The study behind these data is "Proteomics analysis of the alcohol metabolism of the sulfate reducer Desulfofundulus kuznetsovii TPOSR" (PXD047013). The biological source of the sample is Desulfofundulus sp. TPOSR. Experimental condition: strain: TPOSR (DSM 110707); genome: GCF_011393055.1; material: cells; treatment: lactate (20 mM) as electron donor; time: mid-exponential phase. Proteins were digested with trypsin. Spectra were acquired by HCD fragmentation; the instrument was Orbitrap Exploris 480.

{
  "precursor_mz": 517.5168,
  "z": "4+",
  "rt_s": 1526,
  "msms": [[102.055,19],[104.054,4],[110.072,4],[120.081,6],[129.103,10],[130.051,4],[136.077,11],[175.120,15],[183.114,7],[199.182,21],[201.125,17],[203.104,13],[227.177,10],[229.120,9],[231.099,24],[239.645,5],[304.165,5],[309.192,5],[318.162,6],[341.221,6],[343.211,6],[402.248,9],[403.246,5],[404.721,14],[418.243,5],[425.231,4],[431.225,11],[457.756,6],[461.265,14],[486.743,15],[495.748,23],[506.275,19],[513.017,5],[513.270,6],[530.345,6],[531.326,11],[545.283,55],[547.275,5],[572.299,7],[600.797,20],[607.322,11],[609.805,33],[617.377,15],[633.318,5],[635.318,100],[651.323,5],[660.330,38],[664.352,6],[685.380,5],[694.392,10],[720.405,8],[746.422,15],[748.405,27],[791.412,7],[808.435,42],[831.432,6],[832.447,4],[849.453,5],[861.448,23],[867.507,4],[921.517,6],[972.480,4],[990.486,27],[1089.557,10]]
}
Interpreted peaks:
102.055	imm E
136.077	imm Y
175.120	y1
309.192	y5^2+
402.248	y3
425.231	b7^2+
431.225	y7^2+
486.743	y8-18^2+
495.748	y8^2+
513.017	parent-18^4+
513.270	parent-18^4+ iso1
530.345	y4
545.283	y9^2+
600.797	y10-18^2+
609.805	y10^2+
617.377	y5
746.422	y6
831.432	b7-18
849.453	b7
861.448	y7
972.480	y8-18
990.486	y8
1089.557	y9
Ranked matches:
- SRIYEISEVEDESKNLR, probability 99%
Mods: none
Calculated mass: 2066.0280 Da
Neutral mass: 2066.038 Da
Residues the ladder does not order: S1-S7, N15-L16